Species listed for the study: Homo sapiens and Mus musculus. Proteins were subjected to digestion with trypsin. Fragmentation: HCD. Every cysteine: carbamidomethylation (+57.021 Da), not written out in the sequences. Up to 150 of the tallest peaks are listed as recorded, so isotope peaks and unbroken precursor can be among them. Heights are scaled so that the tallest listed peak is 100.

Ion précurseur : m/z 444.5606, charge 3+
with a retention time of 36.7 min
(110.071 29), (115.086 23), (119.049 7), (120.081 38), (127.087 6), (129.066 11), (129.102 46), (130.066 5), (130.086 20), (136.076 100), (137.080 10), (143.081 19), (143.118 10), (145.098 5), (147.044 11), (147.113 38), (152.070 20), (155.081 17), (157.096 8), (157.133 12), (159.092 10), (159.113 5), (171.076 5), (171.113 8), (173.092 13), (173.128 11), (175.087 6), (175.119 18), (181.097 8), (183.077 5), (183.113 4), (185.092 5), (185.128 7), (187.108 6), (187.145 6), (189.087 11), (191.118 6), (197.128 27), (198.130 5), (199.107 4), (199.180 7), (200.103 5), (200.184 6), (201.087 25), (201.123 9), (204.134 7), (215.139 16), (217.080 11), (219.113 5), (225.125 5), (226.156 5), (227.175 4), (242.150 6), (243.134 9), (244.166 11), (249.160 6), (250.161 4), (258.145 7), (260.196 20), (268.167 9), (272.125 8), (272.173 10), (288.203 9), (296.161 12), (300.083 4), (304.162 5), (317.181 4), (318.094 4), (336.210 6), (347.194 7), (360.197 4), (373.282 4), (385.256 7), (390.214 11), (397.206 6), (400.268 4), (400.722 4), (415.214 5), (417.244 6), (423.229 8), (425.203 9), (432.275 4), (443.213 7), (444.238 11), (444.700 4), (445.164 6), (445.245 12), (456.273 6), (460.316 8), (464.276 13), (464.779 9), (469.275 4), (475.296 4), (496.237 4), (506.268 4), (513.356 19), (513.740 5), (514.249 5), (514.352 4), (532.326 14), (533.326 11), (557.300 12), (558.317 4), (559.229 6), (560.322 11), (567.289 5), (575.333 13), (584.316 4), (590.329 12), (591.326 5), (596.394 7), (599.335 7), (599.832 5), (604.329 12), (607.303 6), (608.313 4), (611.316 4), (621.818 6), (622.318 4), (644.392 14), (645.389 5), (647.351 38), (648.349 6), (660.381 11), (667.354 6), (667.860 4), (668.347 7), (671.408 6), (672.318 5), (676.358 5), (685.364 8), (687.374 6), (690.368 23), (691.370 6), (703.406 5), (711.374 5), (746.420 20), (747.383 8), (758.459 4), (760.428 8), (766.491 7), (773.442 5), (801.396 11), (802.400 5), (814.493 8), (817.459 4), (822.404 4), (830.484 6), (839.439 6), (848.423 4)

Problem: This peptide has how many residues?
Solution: Residue count: 12.

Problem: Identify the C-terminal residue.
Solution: Residue: lysine (K).

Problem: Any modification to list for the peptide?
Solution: Negative.

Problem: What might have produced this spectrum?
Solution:
* ELAEAQDDSILK (confident, 99%)

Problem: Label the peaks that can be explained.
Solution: 129.102 y1-H2O, 147.113 y1, 690.368 y6, 260.196 y2, 130.086 y1-NH3, 215.139 a2, 575.333 y5, 296.161 b3-H2O, 801.396 y7-NH3, 425.203 b4-H2O, 243.134 b2, 460.316 y4, 691.370 y6+i, 187.145 y3(2+), 802.400 y7-NH3+i, 225.125 b2-H2O, 514.249 b5, 496.237 b5-H2O, 373.282 y3, 558.317 y5-NH3
Another precursor seems to contribute: YQDRLATPGLM[+15.9949]IRPK, charge 4, m/z 444.50; its peaks: 244.166 y2, 400.268 y3, 660.381 y5, 747.383 b6, 848.423 b7